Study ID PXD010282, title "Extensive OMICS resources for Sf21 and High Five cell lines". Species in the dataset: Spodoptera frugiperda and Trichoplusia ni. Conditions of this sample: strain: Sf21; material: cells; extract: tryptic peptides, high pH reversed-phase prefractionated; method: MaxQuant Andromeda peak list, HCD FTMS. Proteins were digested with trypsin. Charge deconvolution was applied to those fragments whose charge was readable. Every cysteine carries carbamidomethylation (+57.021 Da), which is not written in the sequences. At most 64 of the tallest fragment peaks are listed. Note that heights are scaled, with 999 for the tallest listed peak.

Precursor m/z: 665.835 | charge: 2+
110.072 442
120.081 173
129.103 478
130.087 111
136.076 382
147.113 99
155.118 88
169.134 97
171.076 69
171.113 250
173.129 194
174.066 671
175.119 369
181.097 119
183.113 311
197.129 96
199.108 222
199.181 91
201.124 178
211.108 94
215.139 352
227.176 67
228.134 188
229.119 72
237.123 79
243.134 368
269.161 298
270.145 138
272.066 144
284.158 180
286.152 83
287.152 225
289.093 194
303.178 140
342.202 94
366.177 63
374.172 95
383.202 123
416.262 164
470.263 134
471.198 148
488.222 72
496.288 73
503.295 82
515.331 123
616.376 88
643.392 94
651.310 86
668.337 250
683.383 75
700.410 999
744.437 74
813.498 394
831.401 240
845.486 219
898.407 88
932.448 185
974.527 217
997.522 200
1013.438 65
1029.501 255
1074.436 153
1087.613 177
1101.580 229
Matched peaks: [(269.161, "y2 +HL"), (383.202, "y3 +N"), (496.288, "y4 +L"), (668.337, "y6 +GD"), (831.401, "y7 +Y"), (932.448, "y8 +T"), (1029.501, "y9 +P"), (201.124, "b2 +LS"), (366.177, "y3-NH3"), (651.310, "y6-NH3"), (183.113, "b2-H2O"), (284.158, "b3-H2O"), (173.129, "a2"), (110.072, "imm(H)"), (136.076, "imm(Y)")]
Hits:
#1 LSTPTYGDLNHL (confident, 99%)
Molecular formula: C59H91N15O20; Calculated monoisotopic mass: 1329.6565 Da; Bond coverage: 8 of 11; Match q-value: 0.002; Termini: one end was not made by the enzyme; Residues whose order the peaks leave open: L1-S2, G7-D8, H11-L12